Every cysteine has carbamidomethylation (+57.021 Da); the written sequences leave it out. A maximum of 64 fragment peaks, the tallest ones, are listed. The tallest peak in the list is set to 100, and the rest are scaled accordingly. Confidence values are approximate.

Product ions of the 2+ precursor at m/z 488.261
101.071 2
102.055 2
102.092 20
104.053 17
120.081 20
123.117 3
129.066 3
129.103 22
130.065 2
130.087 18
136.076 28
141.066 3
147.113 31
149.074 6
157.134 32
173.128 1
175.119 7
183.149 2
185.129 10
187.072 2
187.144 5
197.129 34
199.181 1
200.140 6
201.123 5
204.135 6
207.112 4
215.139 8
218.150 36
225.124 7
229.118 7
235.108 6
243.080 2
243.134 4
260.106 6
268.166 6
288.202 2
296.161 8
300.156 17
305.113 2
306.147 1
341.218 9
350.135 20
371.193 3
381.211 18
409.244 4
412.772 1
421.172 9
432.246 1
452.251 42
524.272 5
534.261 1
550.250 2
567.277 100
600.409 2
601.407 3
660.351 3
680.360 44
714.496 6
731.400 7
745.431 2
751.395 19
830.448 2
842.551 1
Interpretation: (pyro)-QLALDAYAK
Est. probability: 99%
Modified residues: cyclisation to pyroglutamate on the N-terminus
Calculated mass: 974.5073 Da
Explained intensity: 77%
From protein: 14-3-3-like protein, putative (Tb11.01.1290, Q383X6)
Location: 170-178
Precursor neutral mass: 974.507 Da
Order not shown by the fragments: Q1-L2
Fragment ions:
101.071 2 immonium Q
102.055 2 ?
102.092 20 ?
104.053 17 ?
120.081 20 ?
123.117 3 ?
129.066 3 ?
129.103 22 y1-18
130.065 2 ?
130.087 18 y1-17
136.076 28 immonium Y
141.066 3 ?
147.113 31 y1
149.074 6 ?
157.134 32 internal LA-28
173.128 1 ?
175.119 7 ?
183.149 2 ?
185.129 10 internal LA
187.072 2 internal DA
187.144 5 ?
197.129 34 a2
199.181 1 ?
200.140 6 y2-18
201.123 5 y2-17
204.135 6 ?
207.112 4 b2-18
215.139 8 ?
218.150 36 y2
225.124 7 b2
229.118 7 internal LD
235.108 6 internal AY
243.080 2 ?
243.134 4 ?
260.106 6 ?
268.166 6 a3
288.202 2 ?
296.161 8 b3
300.156 17 internal ALD
305.113 2 ?
306.147 1 internal AYA
341.218 9 ?
350.135 20 internal DAY
371.193 3 internal ALDA
381.211 18 y3
409.244 4 b4
412.772 1 ?
421.172 9 internal DAYA
432.246 1 ?
452.251 42 y4
524.272 5 b5
534.261 1 ?
550.250 2 y5-17
567.277 100 y5
600.409 2 ?
601.407 3 ?
660.351 3 ?
680.360 44 y6
714.496 6 ?
731.400 7 ?
745.431 2 ?
751.395 19 y7
830.448 2 ?
842.551 1 ?

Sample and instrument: Sample: Trypanosoma brucei. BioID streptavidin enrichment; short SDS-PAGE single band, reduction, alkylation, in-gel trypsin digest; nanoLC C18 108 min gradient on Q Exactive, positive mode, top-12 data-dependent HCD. Experimental condition: material: cells; time: bloodstream form. Enzymatic digestion was performed using trypsin. Which instrument? Q Exactive. These are deconvoluted peaks, so an ion of higher charge, the precursor included, can appear at its 1+ m/z.